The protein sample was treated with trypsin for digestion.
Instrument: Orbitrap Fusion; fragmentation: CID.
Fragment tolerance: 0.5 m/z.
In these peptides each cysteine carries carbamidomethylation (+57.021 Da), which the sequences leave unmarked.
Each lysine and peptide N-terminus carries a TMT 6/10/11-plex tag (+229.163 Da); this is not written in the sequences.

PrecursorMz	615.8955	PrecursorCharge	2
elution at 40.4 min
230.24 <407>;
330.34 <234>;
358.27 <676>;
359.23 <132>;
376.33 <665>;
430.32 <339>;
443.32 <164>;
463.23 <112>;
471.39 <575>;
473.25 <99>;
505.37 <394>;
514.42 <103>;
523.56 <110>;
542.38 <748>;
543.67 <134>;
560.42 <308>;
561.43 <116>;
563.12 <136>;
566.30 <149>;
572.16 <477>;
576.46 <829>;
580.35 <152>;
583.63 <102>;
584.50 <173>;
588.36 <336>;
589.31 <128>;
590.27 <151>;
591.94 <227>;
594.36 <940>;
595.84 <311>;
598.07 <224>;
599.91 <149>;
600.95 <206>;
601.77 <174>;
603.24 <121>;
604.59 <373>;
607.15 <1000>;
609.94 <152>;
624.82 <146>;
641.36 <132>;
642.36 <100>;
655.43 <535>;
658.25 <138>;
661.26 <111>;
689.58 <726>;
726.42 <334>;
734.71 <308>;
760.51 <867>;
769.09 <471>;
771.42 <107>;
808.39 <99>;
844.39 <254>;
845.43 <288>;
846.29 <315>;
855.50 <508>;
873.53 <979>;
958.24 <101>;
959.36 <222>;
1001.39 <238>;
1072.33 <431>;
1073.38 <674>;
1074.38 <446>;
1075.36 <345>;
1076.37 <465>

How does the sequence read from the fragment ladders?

The precursor at m/z 615.8955 with charge 2+ has a neutral mass of 1229.776 Da.

y-ion series, C-terminus onward, starting at 19.018 (water plus a proton):
y1 376.33: +357.31 = K(+229.16)
y2 505.37: +129.04 = E
y3 576.46: +71.09 = A
y4 689.58: +113.12 = L/I
y5 760.51: +70.93 = A
y6 873.53: +113.02 = L/I
Subtract the last y ion from the whole peptide (MH+): 357.25 = Q with the terminal +229.16

The b series goes from the N-terminus, and its starting value is a proton (1.007):
b1 358.27: +357.26 = Q with the terminal +229.16
b2 471.39: +113.12 = L/I
b3 542.38: +70.99 = A
b4 655.43: +113.05 = L/I
b5 726.42: +70.99 = A
b6 855.50: +129.08 = E
Step from the final b ion to the whole peptide (MH+ - H2O): 357.27 = K(+229.16)

The matching peptide is QLALAEK; 1229.775 Da is its calculated mass. Note that the steps do not separate L from I.

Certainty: 0.99
Identified fragments: 330.34 [a1]; 358.27 [b1]; 359.23 [b1+i]; 376.33 [y1]; 443.32 [a2]; 471.39 [b2]; 505.37 [y2]; 514.42 [a3]; 542.38 [b3]; 576.46 [y3]; 607.15 [prec-H2O(2+)]; 655.43 [b4]; 689.58 [y4]; 726.42 [b5]; 760.51 [y5]; 855.50 [b6]; 873.53 [y6]